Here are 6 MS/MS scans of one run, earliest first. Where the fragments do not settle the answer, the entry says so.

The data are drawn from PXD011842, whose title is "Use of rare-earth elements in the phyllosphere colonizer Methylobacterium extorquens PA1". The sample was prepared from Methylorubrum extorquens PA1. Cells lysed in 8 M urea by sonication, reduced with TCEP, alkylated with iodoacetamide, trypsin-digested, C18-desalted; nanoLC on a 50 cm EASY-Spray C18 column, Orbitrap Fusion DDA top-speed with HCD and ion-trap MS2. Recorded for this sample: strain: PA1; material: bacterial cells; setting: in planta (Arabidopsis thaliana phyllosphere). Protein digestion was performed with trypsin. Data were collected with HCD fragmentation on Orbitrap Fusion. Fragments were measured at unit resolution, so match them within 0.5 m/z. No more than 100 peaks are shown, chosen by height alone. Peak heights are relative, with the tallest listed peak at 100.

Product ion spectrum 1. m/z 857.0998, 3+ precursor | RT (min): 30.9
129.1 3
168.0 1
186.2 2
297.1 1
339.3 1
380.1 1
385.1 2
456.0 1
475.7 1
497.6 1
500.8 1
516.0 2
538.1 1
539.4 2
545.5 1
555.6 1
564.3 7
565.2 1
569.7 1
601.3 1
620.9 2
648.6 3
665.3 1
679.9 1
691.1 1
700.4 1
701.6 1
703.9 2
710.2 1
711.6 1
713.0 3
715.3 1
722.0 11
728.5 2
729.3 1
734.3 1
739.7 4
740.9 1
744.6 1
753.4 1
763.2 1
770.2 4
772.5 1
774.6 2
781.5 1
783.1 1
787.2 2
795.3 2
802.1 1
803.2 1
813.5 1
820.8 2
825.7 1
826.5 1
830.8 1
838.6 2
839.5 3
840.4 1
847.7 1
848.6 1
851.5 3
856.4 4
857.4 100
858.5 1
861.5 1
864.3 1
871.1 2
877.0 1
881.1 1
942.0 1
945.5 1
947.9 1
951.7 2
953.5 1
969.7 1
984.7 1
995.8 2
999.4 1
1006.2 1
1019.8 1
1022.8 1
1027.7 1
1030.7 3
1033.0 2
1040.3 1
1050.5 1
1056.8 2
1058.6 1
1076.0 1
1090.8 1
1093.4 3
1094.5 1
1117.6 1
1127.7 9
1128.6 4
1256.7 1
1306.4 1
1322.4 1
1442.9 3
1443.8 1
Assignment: RLN[Deamidated]SAGAEQVTGKEPPGGVTSSNSPK, 0.30
Precursor neutral mass: 2568.278 Da
Peak annotations:
- y12, 1127.7
- y12(2+), 564.3
- parent-18(3+), 851.5
- b14, 1442.9
- y23(2+), 1093.4
- y11, 1030.7
- b3, 385.1
- y11(2+), 516.0
- b17(2+), 847.7
- b14+i, 1443.8
- b21(2+), 1019.8
- y13, 1256.7
- b10, 1027.7

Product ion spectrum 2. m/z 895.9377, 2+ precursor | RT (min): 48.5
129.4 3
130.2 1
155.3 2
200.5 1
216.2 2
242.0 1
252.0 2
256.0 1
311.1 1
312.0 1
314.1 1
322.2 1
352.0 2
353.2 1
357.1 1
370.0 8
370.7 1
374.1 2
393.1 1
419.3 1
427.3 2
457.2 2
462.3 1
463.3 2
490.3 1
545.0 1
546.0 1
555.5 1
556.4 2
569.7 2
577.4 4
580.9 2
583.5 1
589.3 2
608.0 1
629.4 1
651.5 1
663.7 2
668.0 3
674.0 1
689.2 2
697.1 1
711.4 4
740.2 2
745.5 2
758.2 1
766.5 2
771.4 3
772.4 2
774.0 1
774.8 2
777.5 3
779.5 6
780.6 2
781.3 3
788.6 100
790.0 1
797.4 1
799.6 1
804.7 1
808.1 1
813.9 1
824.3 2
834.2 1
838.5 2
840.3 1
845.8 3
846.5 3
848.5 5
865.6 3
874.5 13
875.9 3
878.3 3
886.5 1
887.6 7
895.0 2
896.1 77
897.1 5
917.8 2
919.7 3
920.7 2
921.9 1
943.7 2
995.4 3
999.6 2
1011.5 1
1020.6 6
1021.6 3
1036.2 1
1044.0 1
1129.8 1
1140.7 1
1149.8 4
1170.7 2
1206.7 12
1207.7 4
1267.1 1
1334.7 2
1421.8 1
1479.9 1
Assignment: [Carbamyl]-GDPGSKGETAATVSAPFR, 0.85
Elemental formula: C75H119N23O28 | Theoretical neutral mass: 1789.8595 Da | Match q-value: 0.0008 | Source protein: Collagen-like protein (TK0001_5335, A0A2N9AX65) | Precursor neutral mass: 1789.861 Da
Peak annotations:
- y16(2+), 788.6
- y12, 1206.7
- y16-18(2+), 779.5
- y10, 1020.6
- y8, 848.5
- y11, 1149.8
- y5, 577.4
- y12+i, 1207.7
- y14(2+), 711.4
- y9, 919.7
- y13(2+), 668.0
- y10+i, 1021.6
- y7, 777.5
- b8, 771.4
- y9+i, 920.7
- b2, 216.2

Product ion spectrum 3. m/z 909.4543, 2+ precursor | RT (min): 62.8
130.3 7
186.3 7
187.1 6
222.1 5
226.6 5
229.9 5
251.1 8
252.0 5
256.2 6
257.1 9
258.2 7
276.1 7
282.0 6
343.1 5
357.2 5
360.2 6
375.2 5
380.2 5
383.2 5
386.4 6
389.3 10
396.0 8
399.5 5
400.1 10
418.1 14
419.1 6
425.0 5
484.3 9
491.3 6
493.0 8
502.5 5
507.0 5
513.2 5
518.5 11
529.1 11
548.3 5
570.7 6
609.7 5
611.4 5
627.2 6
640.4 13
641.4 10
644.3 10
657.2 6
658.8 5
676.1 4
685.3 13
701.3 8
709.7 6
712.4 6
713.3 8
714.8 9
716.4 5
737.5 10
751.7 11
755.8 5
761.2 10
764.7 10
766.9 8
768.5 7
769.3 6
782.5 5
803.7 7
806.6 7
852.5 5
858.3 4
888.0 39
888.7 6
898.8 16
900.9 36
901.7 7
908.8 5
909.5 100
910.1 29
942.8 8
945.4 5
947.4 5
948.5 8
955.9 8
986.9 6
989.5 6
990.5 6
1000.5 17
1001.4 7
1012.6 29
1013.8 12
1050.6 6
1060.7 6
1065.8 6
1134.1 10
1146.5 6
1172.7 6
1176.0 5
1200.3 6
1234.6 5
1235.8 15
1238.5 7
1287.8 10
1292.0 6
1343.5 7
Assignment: [Carbamyl]-TGDTLC[Carbamidomethyl]DPKDAVILEK, 0.85
Elemental formula: C76H128N20O29S | Theoretical neutral mass: 1816.8877 Da | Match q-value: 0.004 | Source protein: Elongation factor G (fusA, A9W4P8) | Precursor neutral mass: 1816.894 Da
Peak annotations:
- parent-18(2+), 900.9
- y9, 1012.6
- b4, 418.1
- y13(2+), 751.7
- y11, 1287.8
- y3, 389.3
- b4-18, 400.1
- y2, 276.1
- b10, 1146.5
- y4, 502.5
- b5-18, 513.2
- y9(2+), 507.0

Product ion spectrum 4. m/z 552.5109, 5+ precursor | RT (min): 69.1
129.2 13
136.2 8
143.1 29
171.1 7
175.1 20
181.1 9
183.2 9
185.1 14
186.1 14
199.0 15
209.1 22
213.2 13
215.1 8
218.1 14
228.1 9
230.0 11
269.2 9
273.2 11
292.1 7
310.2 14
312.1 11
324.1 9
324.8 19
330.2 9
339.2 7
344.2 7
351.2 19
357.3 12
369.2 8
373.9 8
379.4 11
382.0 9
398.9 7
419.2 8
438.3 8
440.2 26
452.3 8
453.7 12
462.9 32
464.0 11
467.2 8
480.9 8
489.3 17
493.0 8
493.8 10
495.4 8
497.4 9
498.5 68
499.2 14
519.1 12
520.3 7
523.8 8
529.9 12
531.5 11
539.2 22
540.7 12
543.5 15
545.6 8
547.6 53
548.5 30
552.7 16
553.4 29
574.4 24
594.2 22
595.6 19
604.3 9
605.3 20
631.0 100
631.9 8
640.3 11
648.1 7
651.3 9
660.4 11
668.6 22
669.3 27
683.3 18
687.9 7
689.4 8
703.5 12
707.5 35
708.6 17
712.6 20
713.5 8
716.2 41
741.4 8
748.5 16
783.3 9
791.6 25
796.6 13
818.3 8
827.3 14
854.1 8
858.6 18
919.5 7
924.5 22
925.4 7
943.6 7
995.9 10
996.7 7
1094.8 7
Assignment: GKPIVVLVN[Deamidated]GGAASASEIVAGALQDHKR, 0.70
Precursor neutral mass: 2757.518 Da
Peak annotations:
- y9(2+), 498.5
- y10(2+), 547.6
- b7, 707.5
- y8(2+), 462.9
- y3, 440.2
- y15(2+), 791.6
- b15(2+), 668.6
- y8, 924.5
- y1, 175.1
- y5, 683.3
- b7+i, 708.6
- b2, 186.1
- b5, 495.4
- b7-18, 689.4
- y19(2+), 919.5
- y6(2+), 398.9
- y8+i, 925.4

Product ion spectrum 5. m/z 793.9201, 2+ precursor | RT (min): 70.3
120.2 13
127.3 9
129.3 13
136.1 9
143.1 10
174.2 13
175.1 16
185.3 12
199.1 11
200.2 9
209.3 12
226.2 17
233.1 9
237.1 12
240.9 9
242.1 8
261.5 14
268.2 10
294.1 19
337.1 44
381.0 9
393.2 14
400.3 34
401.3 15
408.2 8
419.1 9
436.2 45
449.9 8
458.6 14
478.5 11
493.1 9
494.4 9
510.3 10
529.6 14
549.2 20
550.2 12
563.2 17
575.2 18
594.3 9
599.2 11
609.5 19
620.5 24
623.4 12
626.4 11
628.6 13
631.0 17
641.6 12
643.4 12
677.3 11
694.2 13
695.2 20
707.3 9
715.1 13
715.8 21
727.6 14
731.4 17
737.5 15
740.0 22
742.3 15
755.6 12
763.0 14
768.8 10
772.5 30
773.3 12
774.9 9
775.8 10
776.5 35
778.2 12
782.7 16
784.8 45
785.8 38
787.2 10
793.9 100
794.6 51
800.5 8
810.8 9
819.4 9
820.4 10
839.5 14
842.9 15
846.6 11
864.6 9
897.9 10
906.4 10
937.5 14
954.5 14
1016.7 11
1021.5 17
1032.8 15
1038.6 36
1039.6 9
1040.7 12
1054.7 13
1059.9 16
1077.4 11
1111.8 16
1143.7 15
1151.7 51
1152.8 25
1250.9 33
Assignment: [Carbamyl]-GVHVITVNDYLASR, 0.85
Elemental formula: C69H111N21O22 | Theoretical neutral mass: 1585.8213 Da | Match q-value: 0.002 | Source protein: Protein translocase subunit SecA (secA, B7KUB4) | Precursor neutral mass: 1585.826 Da
Peak annotations:
- y10, 1151.7
- b4, 436.2
- parent-18(2+), 784.8
- b3, 337.1
- y9, 1038.6
- y11, 1250.9
- y10+i, 1152.8
- b5, 549.2
- y5, 609.5
- y1, 175.1
- y8, 937.5
- b8-17, 846.6
- y9+i, 1039.6
- Y immonium, 136.1

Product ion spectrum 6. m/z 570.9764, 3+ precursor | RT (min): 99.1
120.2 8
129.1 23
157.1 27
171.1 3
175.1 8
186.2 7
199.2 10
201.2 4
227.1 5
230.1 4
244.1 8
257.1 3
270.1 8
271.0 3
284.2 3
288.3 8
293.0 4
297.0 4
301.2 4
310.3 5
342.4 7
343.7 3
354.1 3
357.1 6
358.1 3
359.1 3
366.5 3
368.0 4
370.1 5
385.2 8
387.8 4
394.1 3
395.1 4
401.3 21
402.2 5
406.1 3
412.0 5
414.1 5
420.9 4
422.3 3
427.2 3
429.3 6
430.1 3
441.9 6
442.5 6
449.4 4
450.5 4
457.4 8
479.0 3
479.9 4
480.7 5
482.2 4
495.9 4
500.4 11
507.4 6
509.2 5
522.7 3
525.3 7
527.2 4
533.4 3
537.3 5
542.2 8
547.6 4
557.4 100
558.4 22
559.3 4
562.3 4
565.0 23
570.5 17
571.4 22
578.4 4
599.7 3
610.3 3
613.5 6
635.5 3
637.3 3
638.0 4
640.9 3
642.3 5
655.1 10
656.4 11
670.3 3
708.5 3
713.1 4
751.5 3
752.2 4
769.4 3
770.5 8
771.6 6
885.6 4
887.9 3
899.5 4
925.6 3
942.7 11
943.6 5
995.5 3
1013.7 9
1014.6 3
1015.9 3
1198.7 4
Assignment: [Carbamyl]-LLDQGQAGDNVGVLLR, 0.85
Elemental formula: C72H123N23O25 | Theoretical neutral mass: 1709.9060 Da | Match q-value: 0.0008 | Precursor neutral mass: 1709.907 Da
Peak annotations:
- y5, 557.4
- b1, 157.1
- a1, 129.1
- parent-18(3+), 565.0
- y5+i, 558.4
- y3, 401.3
- y6, 656.4
- y4, 500.4
- y9, 942.7
- y13-18(2+), 655.1
- y10, 1013.7
- y2, 288.3
- b3, 385.2
- y1, 175.1
- y7, 770.5
- y9+i, 943.6
- y3+i, 402.2
- y12, 1198.7
- y8, 885.6
- y10+i, 1014.6
- b7, 769.4